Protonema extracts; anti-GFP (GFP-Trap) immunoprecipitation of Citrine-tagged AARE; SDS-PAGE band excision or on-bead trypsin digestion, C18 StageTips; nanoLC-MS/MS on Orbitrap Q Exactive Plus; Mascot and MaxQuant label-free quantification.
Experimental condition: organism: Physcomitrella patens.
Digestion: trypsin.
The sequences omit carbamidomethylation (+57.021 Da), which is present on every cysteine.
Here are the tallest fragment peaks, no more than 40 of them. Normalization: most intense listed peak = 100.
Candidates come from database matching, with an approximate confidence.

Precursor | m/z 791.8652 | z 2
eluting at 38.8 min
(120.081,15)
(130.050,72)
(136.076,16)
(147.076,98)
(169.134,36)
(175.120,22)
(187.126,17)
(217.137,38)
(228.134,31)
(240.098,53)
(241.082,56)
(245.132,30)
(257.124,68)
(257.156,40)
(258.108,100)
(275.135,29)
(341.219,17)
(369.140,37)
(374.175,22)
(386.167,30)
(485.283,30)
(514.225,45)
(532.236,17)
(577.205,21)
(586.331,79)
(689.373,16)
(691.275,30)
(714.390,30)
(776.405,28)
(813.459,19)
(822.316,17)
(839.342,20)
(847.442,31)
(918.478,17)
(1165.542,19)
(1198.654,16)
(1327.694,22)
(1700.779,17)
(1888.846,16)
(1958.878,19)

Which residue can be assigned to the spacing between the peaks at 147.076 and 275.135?
Between the peaks lies a gap of 128.059, matching glutamine (Q), for which the residue mass is 128.059.

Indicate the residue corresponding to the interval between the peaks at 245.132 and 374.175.
The step is 129.043; glutamate (E) has residue mass 129.043 and matches it.

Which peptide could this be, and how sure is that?
LMEYGNMLVQEQQ (secure)

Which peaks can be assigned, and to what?
y2-NH3	258.108
y1	147.076
y1-NH3	130.050
y2-H2O	257.124
y4-H2O	514.225
a2	217.137
int. VQ	228.134
b6-NH3	691.275
y3-H2O	386.167
b2	245.132
y2	275.135
b3	374.175
b7	839.342
y4	532.236
b7-NH3	822.316
int. LVQ	341.219
imm. Y	136.076

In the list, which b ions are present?
b2, b3 and b7.